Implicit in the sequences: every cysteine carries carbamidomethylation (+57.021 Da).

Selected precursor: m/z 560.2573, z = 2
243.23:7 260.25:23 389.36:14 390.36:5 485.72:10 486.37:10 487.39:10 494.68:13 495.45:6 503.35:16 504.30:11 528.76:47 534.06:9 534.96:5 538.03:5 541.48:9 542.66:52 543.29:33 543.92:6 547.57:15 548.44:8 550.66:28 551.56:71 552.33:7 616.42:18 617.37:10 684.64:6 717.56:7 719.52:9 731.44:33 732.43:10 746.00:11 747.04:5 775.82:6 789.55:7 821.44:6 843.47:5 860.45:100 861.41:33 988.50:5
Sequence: MQEDLNNQK
Certainty: near certain, 99%
Mods: none; Elemental formula: C44H74N14O18S; Monoisotopic mass: 1118.5026 Da; Precursor error: -2.3 ppm; Intensity explained: 52%; Bond coverage: 6 of 8; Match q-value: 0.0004; Neutral mass: 1118.500 Da; Residues whose order the peaks leave open: N7-K9
Assigned peaks:
b2-NH3	243.23
b2	260.25
y3	389.36
y3+i	390.36
y4	503.35
b4	504.30
parent-H2O^2	551.56
y5	616.42
b5	617.37
y6	731.44
y6+i	732.43
y7-NH3	843.47
y7	860.45
y7+i	861.41
y8	988.50

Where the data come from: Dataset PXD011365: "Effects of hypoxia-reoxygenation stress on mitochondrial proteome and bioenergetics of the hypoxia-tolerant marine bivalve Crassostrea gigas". The sample was obtained from Magallana gigas. Experimental condition: material: gill mitochondria; extract: phosphoprotein-enriched mitochondrial proteins. Digestion: trypsin. Fragment tolerance: 0.5 m/z.